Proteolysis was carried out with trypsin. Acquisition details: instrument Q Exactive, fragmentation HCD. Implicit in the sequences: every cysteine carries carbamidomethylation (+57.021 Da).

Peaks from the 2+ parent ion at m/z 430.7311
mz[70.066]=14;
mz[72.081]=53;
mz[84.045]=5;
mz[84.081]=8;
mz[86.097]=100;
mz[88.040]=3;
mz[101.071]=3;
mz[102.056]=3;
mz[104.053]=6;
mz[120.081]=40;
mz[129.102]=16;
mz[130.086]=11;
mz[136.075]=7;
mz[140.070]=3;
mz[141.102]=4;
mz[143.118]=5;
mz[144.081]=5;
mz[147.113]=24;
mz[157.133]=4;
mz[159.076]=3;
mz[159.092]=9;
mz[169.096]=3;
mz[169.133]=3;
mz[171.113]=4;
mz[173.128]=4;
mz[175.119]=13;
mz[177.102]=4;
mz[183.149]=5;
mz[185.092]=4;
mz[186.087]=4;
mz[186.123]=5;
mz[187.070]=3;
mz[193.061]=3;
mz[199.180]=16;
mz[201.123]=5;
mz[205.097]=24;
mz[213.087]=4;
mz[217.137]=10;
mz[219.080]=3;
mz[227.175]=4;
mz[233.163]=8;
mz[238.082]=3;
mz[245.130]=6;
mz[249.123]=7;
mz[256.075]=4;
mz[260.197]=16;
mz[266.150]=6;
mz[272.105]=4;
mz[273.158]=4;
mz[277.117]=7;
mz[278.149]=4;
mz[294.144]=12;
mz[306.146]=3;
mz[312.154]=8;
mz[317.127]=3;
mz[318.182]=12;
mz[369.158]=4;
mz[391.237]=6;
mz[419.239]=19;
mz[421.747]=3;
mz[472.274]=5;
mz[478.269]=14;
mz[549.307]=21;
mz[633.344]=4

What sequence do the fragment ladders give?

Precursor record: m/z 430.7311 | charge 2+ | neutral mass 859.448 Da.

y series, read from the C-terminus, beginning at water plus a proton (19.018):
y1 147.113: +128.095 = K
y2 260.197: +113.084 = L/I
y3 391.237: +131.040 = M
y4 478.269: +87.032 = S
y5 549.307: +71.038 = A
MH+ - last y ion: 311.15 = a gap, not read here

Start at 1.007 (a proton) and follow the b series from the N-terminus:
b2 213.087: +212.080 = tentatively D + P, order unknown
b3 312.154: +99.067 = V

Reading, N- to C-terminus: (212.080 Da)VASMLK (unresolved stretches are given as masses). Any L could be I.

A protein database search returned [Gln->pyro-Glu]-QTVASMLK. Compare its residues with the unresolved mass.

Gap 212.080 -> [Gln->pyro-Glu]-QT (212.080)
Peptide mass: 859.447 Da (calculated).

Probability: 99%
What each peak is: {"y(1)": 147.113, "y(2)": 260.197, "y(3)": 391.237, "y(4)": 478.269, "y(5)": 549.307, "b(2)": 213.087, "b(3)": 312.154, "y(1)-H2O": 129.102, "y(1)-NH3": 130.086, "y(5)-H2O++": 266.150, "b(3)-H2O": 294.144, "a(1)": 84.045, "a(2)": 185.092, "internal-VA-CO": 143.118, "internal-AS": 159.076, "internal-VA": 171.113, "internal-TV-CO": 173.128, "internal-TV": 201.123, "internal-ML-CO": 217.137, "internal-SM": 219.080, "internal-ML": 245.130, "imm. V": 72.081, "imm. K-NH3": 84.081, "imm. L/I": 86.097, "imm. Q": 101.071, "imm. M": 104.053}